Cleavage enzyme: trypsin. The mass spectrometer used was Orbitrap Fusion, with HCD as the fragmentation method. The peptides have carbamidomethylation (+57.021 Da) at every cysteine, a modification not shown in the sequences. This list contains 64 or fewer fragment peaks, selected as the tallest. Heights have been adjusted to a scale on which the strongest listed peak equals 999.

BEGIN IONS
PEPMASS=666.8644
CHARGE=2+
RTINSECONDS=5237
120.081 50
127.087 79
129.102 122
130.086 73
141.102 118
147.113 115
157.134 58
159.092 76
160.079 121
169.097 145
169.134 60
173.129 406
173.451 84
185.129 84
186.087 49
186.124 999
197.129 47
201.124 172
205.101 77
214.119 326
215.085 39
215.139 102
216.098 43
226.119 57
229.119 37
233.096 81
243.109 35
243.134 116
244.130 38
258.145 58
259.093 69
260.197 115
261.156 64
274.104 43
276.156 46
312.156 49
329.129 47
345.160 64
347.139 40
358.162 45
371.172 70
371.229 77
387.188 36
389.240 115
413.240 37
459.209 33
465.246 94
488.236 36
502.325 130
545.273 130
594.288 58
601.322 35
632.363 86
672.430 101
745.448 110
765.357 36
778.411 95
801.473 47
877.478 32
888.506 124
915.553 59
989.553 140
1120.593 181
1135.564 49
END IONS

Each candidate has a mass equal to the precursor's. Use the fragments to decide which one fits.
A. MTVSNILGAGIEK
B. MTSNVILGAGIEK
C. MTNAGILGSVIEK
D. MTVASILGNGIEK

C: MTNAGILGSVIEK.

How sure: firm
Fragment annotation: 129.102 = y1-H2O, 130.086 = y1-NH3, 147.113 = y1, 205.101 = a2, 215.085 = b2-H2O, 233.096 = b2, 258.145 = y2-H2O, 276.156 = y2, 329.129 = b3-H2O, 347.139 = b3, 371.229 = y3-H2O, 389.240 = y3, 632.363 = y6, 745.448 = y7, 915.553 = y9
Further peaks fit a co-eluting peptide: NVMTSEGILELK (2+), giving 214.119 = b2, 260.197 = y2, 345.160 = b3, 502.325 = y4, 672.430 = y6, 801.473 = y7, 888.506 = y8, 989.553 = y9, 1120.593 = y10